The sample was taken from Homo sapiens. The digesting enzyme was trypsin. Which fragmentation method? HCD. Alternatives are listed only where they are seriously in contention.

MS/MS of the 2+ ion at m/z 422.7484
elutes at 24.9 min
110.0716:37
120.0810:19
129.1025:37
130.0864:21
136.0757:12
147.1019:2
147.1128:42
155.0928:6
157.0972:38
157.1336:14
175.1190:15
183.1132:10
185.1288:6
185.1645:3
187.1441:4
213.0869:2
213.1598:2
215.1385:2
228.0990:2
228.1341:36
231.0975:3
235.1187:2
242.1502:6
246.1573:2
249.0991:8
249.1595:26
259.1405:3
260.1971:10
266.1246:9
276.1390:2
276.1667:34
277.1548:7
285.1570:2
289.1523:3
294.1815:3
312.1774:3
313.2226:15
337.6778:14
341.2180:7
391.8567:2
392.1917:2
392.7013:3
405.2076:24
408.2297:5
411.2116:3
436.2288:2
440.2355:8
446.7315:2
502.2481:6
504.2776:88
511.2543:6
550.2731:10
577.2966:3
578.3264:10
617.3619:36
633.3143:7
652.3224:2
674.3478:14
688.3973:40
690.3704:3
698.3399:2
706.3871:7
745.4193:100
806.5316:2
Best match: VGAIVETR, probability 0.99
Modifications: none
Elemental formula: C36H65N11O12
Theoretical neutral mass: 843.4814 Da
Error: +1.0 ppm
Share of listed intensity explained: 59%
Backbone bonds with an ion: 7 of 7
Species: Homo sapiens
Order taken from the database: none
Explained peaks:
  175.1190 y1
  276.1667 y2
  405.2076 y3
  504.2776 y4
  617.3619 y5
  688.3973 y6
  745.4193 y7
  157.0972 b2
  228.1341 b3
  341.2180 b4
  259.1405 y2-NH3
  129.1025 a2
  313.2226 a4
  157.1336 internal-AI-CO
  185.1288 internal-AI
  185.1645 internal-IV-CO
  213.0869 internal-ET-H2O
  213.1598 internal-IV
  231.0975 internal-ET
  242.1502 internal-GAI